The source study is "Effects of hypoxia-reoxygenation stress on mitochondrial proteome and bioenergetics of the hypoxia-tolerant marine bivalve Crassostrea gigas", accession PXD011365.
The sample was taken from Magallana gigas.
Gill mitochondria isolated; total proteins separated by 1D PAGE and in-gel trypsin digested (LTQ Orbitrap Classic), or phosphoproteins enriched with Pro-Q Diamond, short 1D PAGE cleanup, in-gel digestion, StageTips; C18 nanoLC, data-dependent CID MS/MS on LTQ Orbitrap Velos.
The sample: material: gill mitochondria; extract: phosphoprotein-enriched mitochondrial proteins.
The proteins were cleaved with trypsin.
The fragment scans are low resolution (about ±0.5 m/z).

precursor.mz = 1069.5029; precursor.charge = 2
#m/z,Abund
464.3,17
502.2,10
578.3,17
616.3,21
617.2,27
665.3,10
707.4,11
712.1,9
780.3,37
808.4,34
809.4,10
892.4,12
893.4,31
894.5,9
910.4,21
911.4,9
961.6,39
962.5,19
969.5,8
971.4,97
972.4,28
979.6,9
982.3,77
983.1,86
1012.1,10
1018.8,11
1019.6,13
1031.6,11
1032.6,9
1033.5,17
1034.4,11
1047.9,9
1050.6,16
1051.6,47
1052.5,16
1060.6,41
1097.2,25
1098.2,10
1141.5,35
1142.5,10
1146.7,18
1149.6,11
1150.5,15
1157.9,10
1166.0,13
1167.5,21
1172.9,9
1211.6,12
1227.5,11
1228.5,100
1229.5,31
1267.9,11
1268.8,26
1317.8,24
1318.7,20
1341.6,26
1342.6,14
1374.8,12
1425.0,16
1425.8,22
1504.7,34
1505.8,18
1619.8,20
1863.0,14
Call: QFGWDYISAVYTENPYGK
Match probability: 90%
Other possibilities: none in contention
Precursor error: +5.6 ppm | Intensity explained: 54% | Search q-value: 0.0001 | Precursor neutral mass: 2136.991 Da
Interpreted peaks: 464.3 y4 | 578.3 y5 | 707.4 y6 | 808.4 y7 | 971.4 y8 | 1141.5 y10 | 1228.5 y11 | 1341.6 y12 | 1504.7 y13 | 1619.8 y14 | 910.4 b7 | 1167.5 b10 | 502.2 b4-NH3 | 616.3 b5-H2O | 617.2 b5-NH3 | 780.3 b6-NH3 | 892.4 b7-H2O | 893.4 b7-NH3 | 1149.6 b10-H2O | 1150.5 b10-NH3 | 969.5 a8 | 1060.6 p-H2O++ | 809.4 y7 isotope | 894.5 b7-NH3 isotope | 911.4 b7 isotope | 972.4 y8 isotope | 1142.5 y10 isotope | 1229.5 y11 isotope | 1342.6 y12 isotope | 1505.8 y13 isotope